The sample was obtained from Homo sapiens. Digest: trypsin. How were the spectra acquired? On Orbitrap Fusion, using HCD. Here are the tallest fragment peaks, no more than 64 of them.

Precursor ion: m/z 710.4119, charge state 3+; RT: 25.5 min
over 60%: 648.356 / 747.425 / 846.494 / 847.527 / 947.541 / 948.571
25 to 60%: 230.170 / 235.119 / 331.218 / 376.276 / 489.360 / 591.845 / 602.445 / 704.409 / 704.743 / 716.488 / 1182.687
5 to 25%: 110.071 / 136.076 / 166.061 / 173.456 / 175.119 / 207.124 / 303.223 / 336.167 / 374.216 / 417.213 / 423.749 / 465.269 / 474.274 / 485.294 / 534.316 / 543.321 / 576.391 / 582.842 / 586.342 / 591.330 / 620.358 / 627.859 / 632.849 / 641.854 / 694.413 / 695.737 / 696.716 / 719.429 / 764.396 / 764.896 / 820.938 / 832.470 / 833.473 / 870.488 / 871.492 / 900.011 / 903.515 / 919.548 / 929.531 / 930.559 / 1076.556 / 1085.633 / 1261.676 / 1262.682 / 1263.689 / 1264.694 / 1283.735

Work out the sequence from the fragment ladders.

Precursor m/z 710.4119 at 3+ works out to 2128.214 Da neutral mass.

y fragments, read from the C-terminus, starting with one water and one proton (19.018):
y1 376.276: +357.258 = K(+229.16)
y2 489.360: +113.084 = L/I
y3 602.445: +113.085 = L/I
y4 716.488: +114.043 = N
y5 847.527: +131.039 = M
y6 948.571: +101.044 = T
y7 1085.633: +137.062 = H
y8 1182.687: +97.054 = P
y9 1283.735: +101.048 = T
MH+ minus the last y ion: 845.49 = a gap (residues unknown)

b series from the N-terminal end, starting value H+ (1.007):
b1 331.218: +330.211 = T with the terminal +229.16
b3 485.294: +154.076 = perhaps G + P (order unknown)
b4 648.356: +163.062 = Y
b5 747.425: +99.069 = V
b6 846.494: +99.069 = V
b7 947.541: +101.047 = T

Partial sequence: (tmt)-T{154.076}YVVTPHTMNLLK(tmt). L is written for L/I.

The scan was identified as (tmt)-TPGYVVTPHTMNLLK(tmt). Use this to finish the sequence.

Gap 154.076 -> PG (154.074)
Calculated mass 2128.212 Da; observed 2128.214 Da.

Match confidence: 0.99
Explained peaks: y1 (376.276) | y2 (489.360) | y3 (602.445) | y4 (716.488) | y5 (847.527) | y6 (948.571) | y7 (1085.633) | y7++ (543.321) | y8 (1182.687) | y8++ (591.845) | y9 (1283.735) | y14++ (900.011) | b1 (331.218) | b3 (485.294) | b4 (648.356) | b5 (747.425) | b6 (846.494) | b7 (947.541) | b9++ (591.330) | b10++ (641.854) | b12++ (764.396) | b13++ (820.938) | y6-H2O (930.559) | y7-H2O++ (534.316) | y8-H2O++ (582.842) | b7-H2O (929.531) | b10-H2O (1264.694) | b10-H2O++ (632.849) | a1 (303.223) | a4 (620.358) | a5 (719.429) | a7 (919.548) | parent-H2O+++ (704.409) | parent-NH3+++ (704.743) | int(PH-CO) (207.124) | int(PH) (235.119) | int(TPH) (336.167) | int(PGYV) (417.213) | immonium H (110.071) | immonium Y (136.076) | tag ion (230.170) | b12++ M+1 (764.896)